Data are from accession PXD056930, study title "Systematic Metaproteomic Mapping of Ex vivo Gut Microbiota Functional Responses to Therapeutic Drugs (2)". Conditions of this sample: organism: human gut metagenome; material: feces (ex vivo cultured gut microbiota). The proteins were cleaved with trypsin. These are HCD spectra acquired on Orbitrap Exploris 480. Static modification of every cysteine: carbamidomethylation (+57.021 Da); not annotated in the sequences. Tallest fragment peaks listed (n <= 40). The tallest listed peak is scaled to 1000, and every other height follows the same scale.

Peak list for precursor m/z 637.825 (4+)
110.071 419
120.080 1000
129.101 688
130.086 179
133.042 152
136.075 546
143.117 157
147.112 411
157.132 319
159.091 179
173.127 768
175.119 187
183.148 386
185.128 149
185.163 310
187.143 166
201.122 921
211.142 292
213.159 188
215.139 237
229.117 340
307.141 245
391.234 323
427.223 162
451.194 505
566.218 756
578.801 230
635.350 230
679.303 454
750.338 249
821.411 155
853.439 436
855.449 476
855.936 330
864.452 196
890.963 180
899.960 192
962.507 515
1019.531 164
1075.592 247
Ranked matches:
- LDGLAEHGIIHLINSGSAALDGSCK: 0.90
Modifications: only the fixed ones
Elemental formula: C108H178N32O37S
Theoretical neutral mass: 2547.2751 Da
Matched intensity: 54%
Observed mass: 2547.271 Da
Order not shown by the fragments: L1-D2, G3-H11, I13-S17, G22-S23
What each peak is:
110.07	imm. H
129.10	y1-18
130.09	y1-17
133.04	imm. C(cam)
147.11	y1
157.13	internal LA-28
185.13	internal LA
201.12	a2
229.12	b2
307.14	y2
451.19	y4
566.22	y5
578.80	b11^2
635.35	b12^2
679.30	y6
750.34	y7
855.45	b17-18^2
855.94	b17-17^2
864.45	b17^2
890.96	b18-18^2
899.96	b18^2